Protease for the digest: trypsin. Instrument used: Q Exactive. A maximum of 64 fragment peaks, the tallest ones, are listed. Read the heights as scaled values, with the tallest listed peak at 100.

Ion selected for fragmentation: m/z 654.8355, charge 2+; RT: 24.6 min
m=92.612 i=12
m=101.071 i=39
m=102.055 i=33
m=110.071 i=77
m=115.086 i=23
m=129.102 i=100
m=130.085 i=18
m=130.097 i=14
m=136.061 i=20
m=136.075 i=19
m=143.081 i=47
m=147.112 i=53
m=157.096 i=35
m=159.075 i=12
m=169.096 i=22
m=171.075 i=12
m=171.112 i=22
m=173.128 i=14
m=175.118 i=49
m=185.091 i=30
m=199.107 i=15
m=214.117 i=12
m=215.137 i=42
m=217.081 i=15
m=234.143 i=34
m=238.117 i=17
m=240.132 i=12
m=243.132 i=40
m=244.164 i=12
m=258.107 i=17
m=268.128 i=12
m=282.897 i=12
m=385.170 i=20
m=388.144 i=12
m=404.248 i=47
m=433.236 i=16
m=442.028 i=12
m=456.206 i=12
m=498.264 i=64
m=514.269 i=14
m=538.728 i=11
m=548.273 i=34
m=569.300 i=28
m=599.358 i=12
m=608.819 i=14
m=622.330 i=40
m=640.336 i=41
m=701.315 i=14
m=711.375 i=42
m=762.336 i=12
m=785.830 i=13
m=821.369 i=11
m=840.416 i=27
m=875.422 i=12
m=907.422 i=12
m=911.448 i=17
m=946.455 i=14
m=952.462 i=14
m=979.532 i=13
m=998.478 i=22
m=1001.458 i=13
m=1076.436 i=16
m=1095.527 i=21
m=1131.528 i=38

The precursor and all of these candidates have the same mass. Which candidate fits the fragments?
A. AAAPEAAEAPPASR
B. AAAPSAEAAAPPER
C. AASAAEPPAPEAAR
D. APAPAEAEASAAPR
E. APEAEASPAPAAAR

Choose B, AAAPSAEAAAPPER.

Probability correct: 0.90
Assigned peaks: imm(E) at 102.055, a2 at 115.086, b2 at 143.081, y1 at 175.118, b3 at 214.117, internal AAP at 240.132, internal PSAE at 385.170, internal PSAEA at 456.206, y4 at 498.264, y11^2+ at 548.273, y5 at 569.300, y6-H2O at 622.330, y6 at 640.336, y7 at 711.375, y8 at 840.416, y9 at 911.448, y10 at 998.478, y11 at 1095.527